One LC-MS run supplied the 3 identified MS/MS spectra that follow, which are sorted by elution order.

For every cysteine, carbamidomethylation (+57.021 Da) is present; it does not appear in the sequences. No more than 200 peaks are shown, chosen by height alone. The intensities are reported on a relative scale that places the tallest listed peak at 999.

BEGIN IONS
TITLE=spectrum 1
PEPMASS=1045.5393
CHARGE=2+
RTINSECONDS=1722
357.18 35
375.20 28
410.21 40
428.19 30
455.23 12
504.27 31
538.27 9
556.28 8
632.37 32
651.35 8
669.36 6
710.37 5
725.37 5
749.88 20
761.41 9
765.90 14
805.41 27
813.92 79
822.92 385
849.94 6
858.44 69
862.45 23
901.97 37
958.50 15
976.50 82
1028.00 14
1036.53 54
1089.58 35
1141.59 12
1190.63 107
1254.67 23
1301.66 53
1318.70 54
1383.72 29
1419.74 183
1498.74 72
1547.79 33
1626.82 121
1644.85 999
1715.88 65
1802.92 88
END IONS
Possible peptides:
1. SSISAPQTQTINTEKLEDK (0.99)
Modifications: none
Labelled peaks: b4-18 357.18, int PQTQ 455.23, y4 504.27, int PQTQT 556.28, y5 632.37, y11-17(2+) 651.35, int PQTQTI 669.36, y12(2+) 710.37, y6 761.41, y13-17(2+) 765.90, y14-18(2+) 813.92, y14(2+) 822.92, y15-17(2+) 849.94, y15(2+) 858.44, y7 862.45, y16(2+) 901.97, y17(2+) 958.50, y8 976.50, precursor-18(2+) 1036.53, y9 1089.58, y10 1190.63, y11-17 1301.66, y11 1318.70, y12 1419.74, y13 1547.79, y14-18 1626.82, y14 1644.85, y15 1715.88, y16 1802.92

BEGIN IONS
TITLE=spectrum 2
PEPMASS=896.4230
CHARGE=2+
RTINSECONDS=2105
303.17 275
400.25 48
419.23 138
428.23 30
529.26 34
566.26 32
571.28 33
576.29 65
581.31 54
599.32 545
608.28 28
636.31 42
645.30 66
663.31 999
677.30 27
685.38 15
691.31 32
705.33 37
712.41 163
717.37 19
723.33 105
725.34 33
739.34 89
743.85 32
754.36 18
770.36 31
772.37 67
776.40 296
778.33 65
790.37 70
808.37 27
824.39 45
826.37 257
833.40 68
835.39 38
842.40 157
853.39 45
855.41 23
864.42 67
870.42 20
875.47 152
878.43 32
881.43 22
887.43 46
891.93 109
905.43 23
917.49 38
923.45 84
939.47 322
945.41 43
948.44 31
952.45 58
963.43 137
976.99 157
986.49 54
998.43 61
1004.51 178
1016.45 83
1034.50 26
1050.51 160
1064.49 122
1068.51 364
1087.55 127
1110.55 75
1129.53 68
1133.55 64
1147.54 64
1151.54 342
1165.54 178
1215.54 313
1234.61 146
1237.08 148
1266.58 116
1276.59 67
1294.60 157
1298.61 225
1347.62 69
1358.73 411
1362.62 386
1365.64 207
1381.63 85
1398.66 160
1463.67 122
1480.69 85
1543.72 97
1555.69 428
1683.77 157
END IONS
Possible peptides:
1. LAGSTFM(+15.99)EYLPM(+15.99)GGSAK (0.99)
Modifications: oxidation on M7 and oxidation on M12
Labelled peaks: y5 419.23, y6 566.26, y7-64 599.32, y11(2+) 608.28, y7-18 645.30, y7 663.31, y8-64 712.41, y13-18(2+) 723.33, y8 776.40, b8 853.39, precursor-64(2+) 864.42, y9-64 875.47, precursor-18(2+) 887.43, y9 939.47, b9-64 952.45, b9-18 998.43, y10-64 1004.51, b9 1016.45, y10-18 1050.51, y10 1068.51, b10 1129.53, y11-64 1151.54, y11 1215.54, y12-64 1298.61, y12 1362.62, y13 1463.67, y15-64 1543.72

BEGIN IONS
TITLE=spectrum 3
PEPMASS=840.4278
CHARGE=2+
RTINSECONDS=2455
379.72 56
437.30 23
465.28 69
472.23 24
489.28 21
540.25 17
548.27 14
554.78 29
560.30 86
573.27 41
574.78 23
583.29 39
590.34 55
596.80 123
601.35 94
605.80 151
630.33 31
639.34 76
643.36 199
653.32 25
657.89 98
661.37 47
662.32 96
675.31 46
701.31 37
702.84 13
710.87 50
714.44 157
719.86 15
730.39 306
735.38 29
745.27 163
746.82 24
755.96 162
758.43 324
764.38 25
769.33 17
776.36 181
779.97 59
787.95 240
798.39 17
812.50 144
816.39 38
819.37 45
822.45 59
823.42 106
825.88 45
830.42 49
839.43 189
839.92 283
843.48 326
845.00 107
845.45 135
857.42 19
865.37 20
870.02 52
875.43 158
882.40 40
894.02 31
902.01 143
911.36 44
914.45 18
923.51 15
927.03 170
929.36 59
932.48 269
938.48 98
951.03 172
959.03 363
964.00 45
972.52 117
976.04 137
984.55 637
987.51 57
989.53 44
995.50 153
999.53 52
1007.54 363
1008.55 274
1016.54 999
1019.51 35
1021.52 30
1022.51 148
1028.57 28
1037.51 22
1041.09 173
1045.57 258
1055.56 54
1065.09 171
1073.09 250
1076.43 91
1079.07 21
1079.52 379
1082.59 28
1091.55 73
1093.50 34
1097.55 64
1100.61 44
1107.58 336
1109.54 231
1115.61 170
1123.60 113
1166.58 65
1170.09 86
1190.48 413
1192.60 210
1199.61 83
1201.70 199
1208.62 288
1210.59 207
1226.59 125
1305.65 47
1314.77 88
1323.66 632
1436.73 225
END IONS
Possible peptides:
1. GWLDTTYLSPSGNLR (0.99)
Modifications: none
Labelled peaks: b4 472.23, b5 573.27, y6 643.36, y12-18(2+) 653.32, y12(2+) 662.32, y7 730.39, b7-18 819.37, y8 843.48, y9-17 989.53, b9 1037.51, y10 1107.58, y11 1208.62, y12-18 1305.65, y12 1323.66, y13 1436.73

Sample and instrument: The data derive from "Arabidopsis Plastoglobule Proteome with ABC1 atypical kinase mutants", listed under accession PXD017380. Sample organism: Arabidopsis thaliana. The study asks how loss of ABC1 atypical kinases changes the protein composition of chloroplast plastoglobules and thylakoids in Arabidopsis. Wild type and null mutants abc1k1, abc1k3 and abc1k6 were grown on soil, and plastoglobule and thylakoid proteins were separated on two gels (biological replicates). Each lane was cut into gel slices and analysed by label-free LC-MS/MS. Recorded for this sample: strain: Col-0; time: 2.5 weeks growth; medium: soil, 16 hour photoperiod. The digestion used trypsin. The instrument was Q Exactive.